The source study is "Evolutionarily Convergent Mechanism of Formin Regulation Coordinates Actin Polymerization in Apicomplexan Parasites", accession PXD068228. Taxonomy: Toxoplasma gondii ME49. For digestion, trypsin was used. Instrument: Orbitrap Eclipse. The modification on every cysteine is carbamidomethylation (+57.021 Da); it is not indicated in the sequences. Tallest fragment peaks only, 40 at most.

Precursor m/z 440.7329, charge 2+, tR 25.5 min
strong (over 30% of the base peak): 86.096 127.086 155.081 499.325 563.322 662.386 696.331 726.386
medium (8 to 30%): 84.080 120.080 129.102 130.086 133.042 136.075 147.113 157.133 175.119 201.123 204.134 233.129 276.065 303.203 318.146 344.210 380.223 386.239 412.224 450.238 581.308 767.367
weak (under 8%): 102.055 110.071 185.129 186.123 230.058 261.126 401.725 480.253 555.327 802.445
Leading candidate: GPYLM(+15.99)GVK 0.98
PTMs: oxidation on M5; Formula: C40H65N9O11S; Theoretical neutral mass: 879.4524 Da; Error: -1.3 ppm; Backbone bonds with an ion: 6 of 7; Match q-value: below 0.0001; Precursor neutral mass: 879.451 Da; Order not shown by the fragments: G6-V7
Matched peaks:
84.08: immonium K-NH3
86.10: immonium L/I
127.09: a2
129.10: y1-H2O
130.09: y1-NH3
136.08: immonium Y
147.11: y1
155.08: b2
233.13: internal PY-CO
261.13: internal PY
303.20: y3
318.15: b3
380.22: y7-CH4SO++
386.24: y4-CH4SO
412.22: y7++
450.24: y4
499.33: y5-CH4SO
563.32: y5
662.39: y6-CH4SO
726.39: y6